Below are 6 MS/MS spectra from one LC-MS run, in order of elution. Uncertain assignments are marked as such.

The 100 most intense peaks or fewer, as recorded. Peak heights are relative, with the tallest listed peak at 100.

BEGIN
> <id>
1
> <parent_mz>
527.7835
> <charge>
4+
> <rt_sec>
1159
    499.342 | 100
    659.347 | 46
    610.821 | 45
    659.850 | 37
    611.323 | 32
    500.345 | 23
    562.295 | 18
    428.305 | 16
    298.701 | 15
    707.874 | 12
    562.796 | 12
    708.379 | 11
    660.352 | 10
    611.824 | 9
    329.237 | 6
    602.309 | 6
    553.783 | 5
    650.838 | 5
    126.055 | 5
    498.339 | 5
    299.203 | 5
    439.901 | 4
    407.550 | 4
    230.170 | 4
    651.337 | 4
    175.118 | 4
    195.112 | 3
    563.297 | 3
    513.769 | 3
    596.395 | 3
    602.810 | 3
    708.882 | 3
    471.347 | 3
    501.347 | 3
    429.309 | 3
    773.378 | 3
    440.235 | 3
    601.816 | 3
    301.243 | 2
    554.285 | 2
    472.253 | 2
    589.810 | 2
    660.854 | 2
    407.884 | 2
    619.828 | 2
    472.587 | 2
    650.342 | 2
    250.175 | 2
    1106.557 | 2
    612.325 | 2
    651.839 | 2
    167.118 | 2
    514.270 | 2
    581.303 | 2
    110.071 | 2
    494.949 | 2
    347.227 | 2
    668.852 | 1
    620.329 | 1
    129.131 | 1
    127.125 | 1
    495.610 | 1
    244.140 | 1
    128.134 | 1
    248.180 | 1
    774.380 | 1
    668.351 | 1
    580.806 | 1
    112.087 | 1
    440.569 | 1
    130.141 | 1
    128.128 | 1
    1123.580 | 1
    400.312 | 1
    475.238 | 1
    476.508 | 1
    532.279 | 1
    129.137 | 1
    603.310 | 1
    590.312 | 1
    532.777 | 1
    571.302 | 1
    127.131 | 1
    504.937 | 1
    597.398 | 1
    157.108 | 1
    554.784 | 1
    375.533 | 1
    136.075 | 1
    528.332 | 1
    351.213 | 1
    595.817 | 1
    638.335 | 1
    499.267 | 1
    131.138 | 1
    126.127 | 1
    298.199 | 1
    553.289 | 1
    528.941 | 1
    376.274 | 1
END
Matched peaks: 175.12: y1 +R | 329.24: b1 +(tmt)-V | 428.31: b2 +V | 499.34: b3 +A | 596.40: b4 +P | 157.11: y1-H2O | 244.14: y2-H3PO4 | 773.38: y7-H3PO4 | 513.77: y9-H3PO4++ | 1123.58: y10-H3PO4 | 562.30: y10-H3PO4++ | 610.82: y11-H3PO4++ | 659.35: y12-H3PO4++ | 707.87: y13-H3PO4++ | 301.24: a1 | 400.31: a2 | 471.35: a3 | 167.12: internal-PP-CO | 195.11: internal-PP | 351.21: internal-PPR | 110.07: imm. H | 112.09: imm. R-NH3 | 230.17: whole tag | 126.13: reporter ion | 127.13: reporter ion | 127.13: reporter ion | 128.13: reporter ion | 128.13: reporter ion | 129.13: reporter ion | 129.14: reporter ion | 130.14: reporter ion | 131.14: reporter ion | 429.31: b2 isotope | 500.35: b3 isotope | 501.35: b3 2nd isotope | 514.27: y9-H3PO4++ isotope | 562.80: y10-H3PO4++ isotope | 563.30: y10-H3PO4++ 2nd isotope | 597.40: b4 isotope | 611.32: y11-H3PO4++ isotope | 611.82: y11-H3PO4++ 2nd isotope | 612.33: y11-H3PO4++ 3rd isotope | 659.85: y12-H3PO4++ isotope | 660.35: y12-H3PO4++ 2nd isotope | 660.85: y12-H3PO4++ 3rd isotope | 708.38: y13-H3PO4++ isotope | 708.88: y13-H3PO4++ 2nd isotope | 774.38: y7-H3PO4 isotope
Sequence: (tmt)-VVAPPPPPPRPHASHS(ph)R - 0.75; alternatively (tmt)-VVAPPPPPPRPHAS(ph)HSR - 0.20

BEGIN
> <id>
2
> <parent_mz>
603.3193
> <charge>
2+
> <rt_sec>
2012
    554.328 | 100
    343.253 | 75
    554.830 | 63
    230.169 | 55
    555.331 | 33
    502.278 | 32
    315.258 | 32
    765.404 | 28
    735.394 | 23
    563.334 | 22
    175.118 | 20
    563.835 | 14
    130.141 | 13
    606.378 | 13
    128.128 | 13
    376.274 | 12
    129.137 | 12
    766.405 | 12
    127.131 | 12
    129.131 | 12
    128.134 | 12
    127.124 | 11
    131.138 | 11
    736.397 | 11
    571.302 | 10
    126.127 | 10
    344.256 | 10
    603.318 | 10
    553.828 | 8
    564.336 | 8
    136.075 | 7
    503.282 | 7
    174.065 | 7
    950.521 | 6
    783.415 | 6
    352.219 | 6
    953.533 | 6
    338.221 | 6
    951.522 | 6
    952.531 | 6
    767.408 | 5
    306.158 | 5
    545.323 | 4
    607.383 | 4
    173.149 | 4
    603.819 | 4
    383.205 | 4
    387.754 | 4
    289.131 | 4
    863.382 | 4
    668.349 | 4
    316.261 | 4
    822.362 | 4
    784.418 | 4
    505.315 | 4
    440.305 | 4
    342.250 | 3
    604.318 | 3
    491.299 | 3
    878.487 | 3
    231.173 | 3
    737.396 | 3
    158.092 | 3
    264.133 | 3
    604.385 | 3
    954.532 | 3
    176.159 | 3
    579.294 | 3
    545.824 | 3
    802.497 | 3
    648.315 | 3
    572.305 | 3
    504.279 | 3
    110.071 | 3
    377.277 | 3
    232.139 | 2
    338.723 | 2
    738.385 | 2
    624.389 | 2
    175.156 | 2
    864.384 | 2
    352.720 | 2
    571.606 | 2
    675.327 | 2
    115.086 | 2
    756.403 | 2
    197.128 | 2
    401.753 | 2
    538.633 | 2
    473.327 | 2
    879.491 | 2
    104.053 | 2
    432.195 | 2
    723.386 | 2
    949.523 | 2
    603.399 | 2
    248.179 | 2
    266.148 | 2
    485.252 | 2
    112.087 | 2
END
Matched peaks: 175.12: y1 +R | 306.16: y2 +M | 502.28: y4 +PV | 863.38: y7 +PPS(ph) | 432.20: y7++ | 343.25: b1 +(tmt)-L | 440.31: b2 +P | 158.09: y1-NH3 | 289.13: y2-NH3 | 485.25: y4-NH3 | 571.30: y5-H3PO4 | 668.35: y6-H3PO4 | 765.40: y7-H3PO4 | 383.21: y7-H3PO4++ | 606.38: b4-H3PO4 | 802.50: b6-H3PO4 | 315.26: a1 | 554.33: precursor-H3PO4++ | 603.32: precursor++ | 197.13: internal-PV | 104.05: imm. M | 112.09: imm. R-NH3 | 230.17: whole tag | 126.13: reporter ion | 127.12: reporter ion | 127.13: reporter ion | 128.13: reporter ion | 128.13: reporter ion | 129.13: reporter ion | 129.14: reporter ion | 130.14: reporter ion | 131.14: reporter ion | 231.17: whole tag isotope | 316.26: a1 isotope | 344.26: b1 isotope | 503.28: y4 isotope | 554.83: precursor-H3PO4++ isotope | 555.33: precursor-H3PO4++ 2nd isotope | 572.31: y5-H3PO4 isotope | 603.82: precursor++ isotope | 604.32: precursor++ 2nd isotope | 607.38: b4-H3PO4 isotope | 766.41: y7-H3PO4 isotope | 767.41: y7-H3PO4 2nd isotope | 864.38: y7 isotope
Sequence: (tmt)-LPPS(ph)PVMR - 0.90; alternatively (tmt)-IPPS(ph)PVMR - 0.10

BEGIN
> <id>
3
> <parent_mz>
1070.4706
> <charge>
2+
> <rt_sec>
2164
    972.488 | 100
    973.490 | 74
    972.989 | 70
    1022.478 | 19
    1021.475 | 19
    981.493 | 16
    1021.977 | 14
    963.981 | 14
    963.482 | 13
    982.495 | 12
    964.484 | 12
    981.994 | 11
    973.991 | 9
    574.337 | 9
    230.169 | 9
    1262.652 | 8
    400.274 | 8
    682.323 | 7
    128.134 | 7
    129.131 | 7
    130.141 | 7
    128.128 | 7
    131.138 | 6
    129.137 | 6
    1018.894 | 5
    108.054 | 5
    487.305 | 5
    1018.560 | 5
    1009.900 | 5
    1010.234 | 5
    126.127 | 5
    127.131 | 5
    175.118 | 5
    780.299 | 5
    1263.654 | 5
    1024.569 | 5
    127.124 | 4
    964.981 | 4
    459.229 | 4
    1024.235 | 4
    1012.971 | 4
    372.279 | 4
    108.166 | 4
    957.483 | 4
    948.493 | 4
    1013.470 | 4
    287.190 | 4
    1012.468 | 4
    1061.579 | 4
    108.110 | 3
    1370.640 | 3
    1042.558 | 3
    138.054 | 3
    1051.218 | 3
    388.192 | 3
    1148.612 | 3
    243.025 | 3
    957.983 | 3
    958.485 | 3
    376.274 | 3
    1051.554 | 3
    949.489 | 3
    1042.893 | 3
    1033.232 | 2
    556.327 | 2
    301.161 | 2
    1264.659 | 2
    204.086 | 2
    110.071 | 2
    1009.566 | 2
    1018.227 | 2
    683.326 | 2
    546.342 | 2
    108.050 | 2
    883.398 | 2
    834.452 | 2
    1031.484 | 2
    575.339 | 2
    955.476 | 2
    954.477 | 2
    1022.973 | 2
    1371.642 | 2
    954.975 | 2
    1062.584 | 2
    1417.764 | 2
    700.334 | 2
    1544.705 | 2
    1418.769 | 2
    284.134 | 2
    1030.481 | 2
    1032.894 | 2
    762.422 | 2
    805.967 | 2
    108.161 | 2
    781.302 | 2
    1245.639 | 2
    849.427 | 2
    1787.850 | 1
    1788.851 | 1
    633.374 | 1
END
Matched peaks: 175.12: y1 +R | 287.19: b1 +(tmt)-G | 400.27: b2 +I | 487.31: b3 +S | 574.34: b4 +S | 834.45: b6 +PY | 948.49: b7 +N | 1061.58: b8 +L | 1148.61: b9 +S | 1262.65: b10 +N | 301.16: y3-H3PO4 | 388.19: y4-H3PO4 | 459.23: y5-H3PO4 | 780.30: y8-H3PO4 | 556.33: b4-H2O | 372.28: a2 | 546.34: a4 | 1021.48: precursor-H3PO4++ | 230.17: whole tag | 126.13: reporter ion | 127.12: reporter ion | 127.13: reporter ion | 128.13: reporter ion | 128.13: reporter ion | 129.13: reporter ion | 129.14: reporter ion | 130.14: reporter ion | 131.14: reporter ion | 575.34: b4 isotope | 781.30: y8-H3PO4 isotope | 949.49: b7 isotope | 1021.98: precursor-H3PO4++ isotope | 1022.48: precursor-H3PO4++ 2nd isotope | 1022.97: precursor-H3PO4++ 3rd isotope | 1062.58: b8 isotope | 1263.65: b10 isotope | 1264.66: b10 2nd isotope
Sequence: (tmt)-GISSPYNLSNPGS(ph)ASGS(ph)R - 0.95

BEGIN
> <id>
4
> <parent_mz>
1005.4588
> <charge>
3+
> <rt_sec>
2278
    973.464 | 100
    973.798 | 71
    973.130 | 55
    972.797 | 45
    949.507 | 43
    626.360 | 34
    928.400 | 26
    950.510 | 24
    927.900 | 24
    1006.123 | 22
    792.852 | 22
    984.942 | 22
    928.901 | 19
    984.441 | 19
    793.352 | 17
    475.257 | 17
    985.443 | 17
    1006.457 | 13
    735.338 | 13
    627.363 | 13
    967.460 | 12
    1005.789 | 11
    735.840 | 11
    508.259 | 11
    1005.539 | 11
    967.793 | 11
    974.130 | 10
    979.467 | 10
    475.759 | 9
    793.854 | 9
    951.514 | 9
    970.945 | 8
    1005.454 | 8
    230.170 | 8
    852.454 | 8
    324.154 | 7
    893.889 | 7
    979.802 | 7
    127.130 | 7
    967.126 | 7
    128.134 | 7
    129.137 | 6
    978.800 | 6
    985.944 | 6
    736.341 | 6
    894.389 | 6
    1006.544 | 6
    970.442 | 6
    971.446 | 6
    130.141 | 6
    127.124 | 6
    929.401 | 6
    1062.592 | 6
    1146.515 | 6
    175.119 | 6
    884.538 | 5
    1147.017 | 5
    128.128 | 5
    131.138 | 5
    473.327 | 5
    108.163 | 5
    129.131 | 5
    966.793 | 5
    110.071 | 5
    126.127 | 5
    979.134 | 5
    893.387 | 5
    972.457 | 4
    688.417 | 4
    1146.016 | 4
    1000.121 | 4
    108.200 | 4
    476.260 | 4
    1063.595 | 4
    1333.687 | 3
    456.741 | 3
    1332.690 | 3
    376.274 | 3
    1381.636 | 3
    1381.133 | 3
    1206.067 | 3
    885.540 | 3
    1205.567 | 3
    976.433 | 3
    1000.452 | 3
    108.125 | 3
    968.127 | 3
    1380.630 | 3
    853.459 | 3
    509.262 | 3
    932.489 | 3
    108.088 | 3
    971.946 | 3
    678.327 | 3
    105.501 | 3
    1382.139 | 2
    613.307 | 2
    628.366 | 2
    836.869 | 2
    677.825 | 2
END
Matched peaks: 175.12: y1 +R | 626.36: y6 | 852.45: y8 +PE | 949.51: y9 +P | 475.26: y9++ | 1062.59: y10 +I | 508.26: b2 +(tmt)-YD | 456.74: b5++ +FTR | 613.31: b8++ +PSE | 677.83: b9++ +E | 735.34: b10++ +D | 792.85: b11++ +D | 893.39: b13++ +SN | 932.49: y9-NH3 | 1332.69: y13-H3PO4 | 927.90: b14-H3PO4++ | 984.44: b15-H3PO4++ | 1146.02: b18-H3PO4++ | 972.80: precursor-H3PO4+++ | 1005.45: precursor+++ | 324.15: internal-PPE | 230.17: whole tag | 126.13: reporter ion | 127.12: reporter ion | 127.13: reporter ion | 128.13: reporter ion | 128.13: reporter ion | 129.13: reporter ion | 129.14: reporter ion | 130.14: reporter ion | 131.14: reporter ion | 475.76: y9++ isotope | 476.26: y9++ 2nd isotope | 509.26: b2 isotope | 627.36: y6 isotope | 628.37: y6 2nd isotope | 678.33: b9++ isotope | 735.84: b10++ isotope | 736.34: b10++ 2nd isotope | 793.35: b11++ isotope | 793.85: b11++ 2nd isotope | 853.46: y8 isotope | 893.89: b13++ isotope | 894.39: b13++ 2nd isotope | 928.40: b14-H3PO4++ isotope | 928.90: b14-H3PO4++ 2nd isotope | 929.40: b14-H3PO4++ 3rd isotope | 950.51: y9 isotope | 951.51: y9 2nd isotope | 973.13: precursor-H3PO4+++ isotope | 973.46: precursor-H3PO4+++ 2nd isotope | 973.80: precursor-H3PO4+++ 3rd isotope | 984.94: b15-H3PO4++ isotope | 985.44: b15-H3PO4++ 2nd isotope | 985.94: b15-H3PO4++ 3rd isotope | 1005.79: precursor+++ isotope | 1006.12: precursor+++ 2nd isotope | 1006.46: precursor+++ 3rd isotope | 1063.60: y10 isotope | 1146.52: b18-H3PO4++ isotope | 1147.02: b18-H3PO4++ 2nd isotope | 1333.69: y13-H3PO4 isotope
Sequence: (tmt)-YDFTRPSEEDDSNS(ph)IPPEPGPLSR - 0.99

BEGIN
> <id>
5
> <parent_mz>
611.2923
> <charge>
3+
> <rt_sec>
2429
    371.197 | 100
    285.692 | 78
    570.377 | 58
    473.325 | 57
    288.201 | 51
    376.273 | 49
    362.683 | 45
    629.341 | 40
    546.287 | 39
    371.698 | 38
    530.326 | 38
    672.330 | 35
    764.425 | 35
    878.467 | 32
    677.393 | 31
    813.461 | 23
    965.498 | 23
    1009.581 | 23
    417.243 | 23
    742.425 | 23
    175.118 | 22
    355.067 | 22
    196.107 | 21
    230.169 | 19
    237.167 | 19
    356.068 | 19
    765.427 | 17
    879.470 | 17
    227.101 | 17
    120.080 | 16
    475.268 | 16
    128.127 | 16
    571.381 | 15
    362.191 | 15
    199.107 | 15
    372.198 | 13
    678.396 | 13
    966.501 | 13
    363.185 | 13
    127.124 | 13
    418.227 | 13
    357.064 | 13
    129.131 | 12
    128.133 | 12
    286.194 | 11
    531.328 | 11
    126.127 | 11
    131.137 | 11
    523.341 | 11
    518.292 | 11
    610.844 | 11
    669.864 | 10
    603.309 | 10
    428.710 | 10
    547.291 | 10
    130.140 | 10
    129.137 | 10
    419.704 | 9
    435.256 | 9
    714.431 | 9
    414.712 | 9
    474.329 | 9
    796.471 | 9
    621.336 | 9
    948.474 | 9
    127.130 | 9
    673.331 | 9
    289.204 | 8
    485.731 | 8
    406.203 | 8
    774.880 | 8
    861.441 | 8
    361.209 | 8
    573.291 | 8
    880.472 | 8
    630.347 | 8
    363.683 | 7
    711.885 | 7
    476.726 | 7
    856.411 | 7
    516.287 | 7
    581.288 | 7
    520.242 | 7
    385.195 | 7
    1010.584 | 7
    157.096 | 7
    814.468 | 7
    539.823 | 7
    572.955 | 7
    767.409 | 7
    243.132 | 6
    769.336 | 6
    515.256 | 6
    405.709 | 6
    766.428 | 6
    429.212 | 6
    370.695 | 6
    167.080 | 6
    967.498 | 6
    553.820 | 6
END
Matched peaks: 175.12: y1 +R | 288.20: y2 +I | 417.24: y3 +E | 530.33: y4 +I | 677.39: y5 +F | 764.43: y6 +S | 878.47: y7 +N | 965.50: y8 +S | 361.21: b1 +(tmt)-M | 418.23: b2 +G | 546.29: b3 +Q | 603.31: b4 +G | 861.44: y7-NH3 | 948.47: y8-NH3 | 672.33: b5-H3PO4 | 856.41: b7-H3PO4 | 518.29: a3 | 120.08: imm. F | 230.17: whole tag | 126.13: reporter ion | 127.12: reporter ion | 127.13: reporter ion | 128.13: reporter ion | 128.13: reporter ion | 129.13: reporter ion | 129.14: reporter ion | 130.14: reporter ion | 131.14: reporter ion | 289.20: y2 isotope | 531.33: y4 isotope | 547.29: b3 isotope | 673.33: b5-H3PO4 isotope | 678.40: y5 isotope | 765.43: y6 isotope | 766.43: y6 2nd isotope | 879.47: y7 isotope | 880.47: y7 2nd isotope | 966.50: y8 isotope | 967.50: y8 2nd isotope
Sequence: (tmt)-MGQGS(ph)PSNSFIEIR - 0.99

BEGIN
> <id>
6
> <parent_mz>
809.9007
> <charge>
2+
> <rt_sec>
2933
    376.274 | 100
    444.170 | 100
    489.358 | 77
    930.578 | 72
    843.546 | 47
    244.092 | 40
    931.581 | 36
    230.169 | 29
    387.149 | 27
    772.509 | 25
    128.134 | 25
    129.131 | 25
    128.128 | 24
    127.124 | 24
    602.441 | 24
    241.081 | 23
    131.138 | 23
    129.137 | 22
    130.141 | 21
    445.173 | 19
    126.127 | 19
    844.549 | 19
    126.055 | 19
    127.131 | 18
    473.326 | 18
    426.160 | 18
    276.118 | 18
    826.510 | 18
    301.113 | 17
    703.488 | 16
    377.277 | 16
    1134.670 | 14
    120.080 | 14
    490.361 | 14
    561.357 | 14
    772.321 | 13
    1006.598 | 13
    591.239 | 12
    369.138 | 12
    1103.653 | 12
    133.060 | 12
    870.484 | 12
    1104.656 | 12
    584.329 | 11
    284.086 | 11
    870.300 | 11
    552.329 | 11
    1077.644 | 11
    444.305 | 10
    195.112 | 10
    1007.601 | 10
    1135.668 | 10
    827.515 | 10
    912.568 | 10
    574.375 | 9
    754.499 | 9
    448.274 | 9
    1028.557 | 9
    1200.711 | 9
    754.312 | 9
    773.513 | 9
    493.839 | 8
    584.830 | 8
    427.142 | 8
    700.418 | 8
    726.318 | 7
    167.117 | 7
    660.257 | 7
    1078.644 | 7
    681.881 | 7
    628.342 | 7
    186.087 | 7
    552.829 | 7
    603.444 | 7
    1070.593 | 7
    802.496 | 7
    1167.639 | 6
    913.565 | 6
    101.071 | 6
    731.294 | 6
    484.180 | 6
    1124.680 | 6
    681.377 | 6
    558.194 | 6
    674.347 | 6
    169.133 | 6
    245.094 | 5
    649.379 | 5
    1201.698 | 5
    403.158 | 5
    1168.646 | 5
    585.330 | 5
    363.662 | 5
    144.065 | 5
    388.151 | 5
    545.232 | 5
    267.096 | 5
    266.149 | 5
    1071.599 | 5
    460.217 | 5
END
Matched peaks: 376.27: y1 +K(tmt) | 489.36: y2 +L | 602.44: y3 +L | 703.49: y4 +T | 870.48: y5 +S(ph) | 1028.56: y7 +SA | 144.07: b1 +(ac)-T | 387.15: b3 +DQ | 444.17: b4 +G | 591.24: b5 +F | 772.51: y5-H3PO4 | 843.55: y6-H3PO4 | 930.58: y7-H3PO4 | 1077.64: y8-H3PO4 | 1134.67: y9-H3PO4 | 241.08: b2-H2O | 369.14: b3-H2O | 426.16: b4-H2O | 427.14: b4-NH3 | 660.26: b6-H2O | 731.29: b7-H2O | 186.09: internal-QG | 244.09: internal-DQ | 301.11: internal-DQG | 101.07: imm. Q | 120.08: imm. F | 230.17: whole tag | 126.13: reporter ion | 127.12: reporter ion | 127.13: reporter ion | 128.13: reporter ion | 128.13: reporter ion | 129.13: reporter ion | 129.14: reporter ion | 130.14: reporter ion | 131.14: reporter ion | 245.09: internal-DQ isotope | 377.28: y1 isotope | 388.15: b3 isotope | 445.17: b4 isotope | 490.36: y2 isotope | 603.44: y3 isotope | 773.51: y5-H3PO4 isotope | 844.55: y6-H3PO4 isotope | 931.58: y7-H3PO4 isotope | 1078.64: y8-H3PO4 isotope | 1135.67: y9-H3PO4 isotope
Sequence: (ac)-TDQGFSAS(ph)TLLK(tmt) - 0.99

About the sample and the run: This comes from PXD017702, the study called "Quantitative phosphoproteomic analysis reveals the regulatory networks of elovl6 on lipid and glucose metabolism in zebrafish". The sample material stems from Danio rerio. Experimental condition: material: liver; extract: IMAC phosphopeptide enrichment; tmt mix: wild type and elovl6 knockout livers. The enzyme used for digestion was trypsin. Run on Q Exactive Plus, fragmented with HCD.